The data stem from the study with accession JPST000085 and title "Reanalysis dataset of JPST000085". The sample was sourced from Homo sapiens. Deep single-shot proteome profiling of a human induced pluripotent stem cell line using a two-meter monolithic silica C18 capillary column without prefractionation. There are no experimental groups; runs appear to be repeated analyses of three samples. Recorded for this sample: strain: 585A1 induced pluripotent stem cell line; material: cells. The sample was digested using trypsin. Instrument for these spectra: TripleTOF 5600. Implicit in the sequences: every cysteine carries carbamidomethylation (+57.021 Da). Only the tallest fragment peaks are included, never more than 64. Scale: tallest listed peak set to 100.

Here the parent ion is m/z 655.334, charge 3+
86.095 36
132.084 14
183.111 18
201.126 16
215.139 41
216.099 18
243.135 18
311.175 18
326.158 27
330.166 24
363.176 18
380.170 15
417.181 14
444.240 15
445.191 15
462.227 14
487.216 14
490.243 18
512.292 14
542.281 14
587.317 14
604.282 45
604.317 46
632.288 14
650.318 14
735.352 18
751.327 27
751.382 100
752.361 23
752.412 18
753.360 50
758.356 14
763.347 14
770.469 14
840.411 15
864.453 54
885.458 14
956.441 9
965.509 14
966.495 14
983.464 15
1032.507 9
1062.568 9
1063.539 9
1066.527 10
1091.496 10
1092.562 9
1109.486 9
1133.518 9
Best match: LTEVLEEANTLFNEVSR (0.90)
Modifications: none | Formula: C85H138N22O31 | Monoisotopic mass: 1962.9898 Da | Share of listed intensity explained: 35% | Backbone bonds with an ion: 6 of 16 | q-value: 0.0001 | Protein match: Non-structural maintenance of chromosomes element 4 homolog A (NSMCE4A, Q9NXX6) | Location: 110-126 | Order not fixed by the main ion series: L1-T2, E3-A8, N13-R17
Annotation:
86.095 36 immonium L/I
132.084 14 unknown
183.111 18 unknown
201.126 16 unknown
215.139 41 b2
216.099 18 unknown
243.135 18 unknown
311.175 18 unknown
326.158 27 unknown
330.166 24 internal-TEV
363.176 18 unknown
380.170 15 unknown
417.181 14 unknown
444.240 15 unknown
445.191 15 unknown
462.227 14 unknown
487.216 14 unknown
490.243 18 unknown
512.292 14 unknown
542.281 14 unknown
587.317 14 unknown
604.282 45 unknown
604.317 46 y5
632.288 14 unknown
650.318 14 unknown
735.352 18 unknown
751.327 27 unknown
751.382 100 y6
752.361 23 y13-18(2+)
752.412 18 unknown
753.360 50 unknown
758.356 14 unknown
763.347 14 unknown
770.469 14 unknown
840.411 15 unknown
864.453 54 y7
885.458 14 b8
956.441 9 unknown
965.509 14 y8
966.495 14 unknown
983.464 15 unknown
1032.507 9 unknown
1062.568 9 unknown
1063.539 9 unknown
1066.527 10 unknown
1091.496 10 unknown
1092.562 9 unknown
1109.486 9 unknown
1133.518 9 unknown